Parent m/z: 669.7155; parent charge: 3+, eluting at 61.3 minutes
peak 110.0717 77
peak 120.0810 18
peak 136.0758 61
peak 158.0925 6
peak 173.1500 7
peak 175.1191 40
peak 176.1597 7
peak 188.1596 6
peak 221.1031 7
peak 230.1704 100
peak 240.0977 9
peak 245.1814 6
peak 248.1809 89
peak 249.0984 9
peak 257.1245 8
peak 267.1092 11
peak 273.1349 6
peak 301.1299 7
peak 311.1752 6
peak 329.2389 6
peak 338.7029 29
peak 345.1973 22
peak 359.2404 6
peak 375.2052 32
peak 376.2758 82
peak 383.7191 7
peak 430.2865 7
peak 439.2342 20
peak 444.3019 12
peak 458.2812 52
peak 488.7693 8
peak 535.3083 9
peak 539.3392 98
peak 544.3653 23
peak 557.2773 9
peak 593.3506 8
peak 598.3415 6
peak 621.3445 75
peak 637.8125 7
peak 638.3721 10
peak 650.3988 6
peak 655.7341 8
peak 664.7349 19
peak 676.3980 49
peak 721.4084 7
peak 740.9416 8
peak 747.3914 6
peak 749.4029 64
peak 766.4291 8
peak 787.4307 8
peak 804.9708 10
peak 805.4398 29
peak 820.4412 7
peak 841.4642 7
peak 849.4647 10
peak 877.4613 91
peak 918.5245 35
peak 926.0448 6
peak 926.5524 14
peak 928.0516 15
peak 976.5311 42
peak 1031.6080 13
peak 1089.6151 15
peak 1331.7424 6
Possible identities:
1. [TMT6plex]-DLYQQVILEHYK[TMT6plex] - 0.99
Theoretical neutral mass: 2006.1243 Da; Precursor error: +0.2 ppm; Bond coverage: 11 of 11; Source protein: SUF system FeS assembly protein (Synpcc7942_1787, Q31MA2); Protein positions: 8-19; Precursor neutral mass: 2006.125 Da; Order not shown by the fragments: none
What each peak is:
imm. H: 110.0717
imm. Y: 136.0758
cleaved tag: 230.1704
int EH-H2O: 249.0984
int QQ: 257.1245
int EH: 267.1092
int HY-CO: 273.1349
int HY: 301.1299
y3++: 338.7029
b1: 345.1973
y1: 376.2758
a2: 430.2865
b2: 458.2812
y2: 539.3392
a3: 593.3506
b3: 621.3445
y3: 676.3980
a4: 721.4084
b4: 749.4029
y10-H2O++: 766.4291
y4-H2O: 787.4307
y4: 805.4398
a5: 849.4647
b5: 877.4613
y5: 918.5245
b6: 976.5311
y6: 1031.6080
b7: 1089.6151
b9: 1331.7424

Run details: Organism(s): Synechococcus elongatus PCC 7942 = FACHB-805. Sample conditions: strain: PCC 7942; method: TMT labelling, nanoLC-MS/MS Q Exactive HF-X, HCD DDA; mixed conditions: uninduced, 2 h induced, 4 h induced degron system (3 replicates each). The sample was digested using trypsin.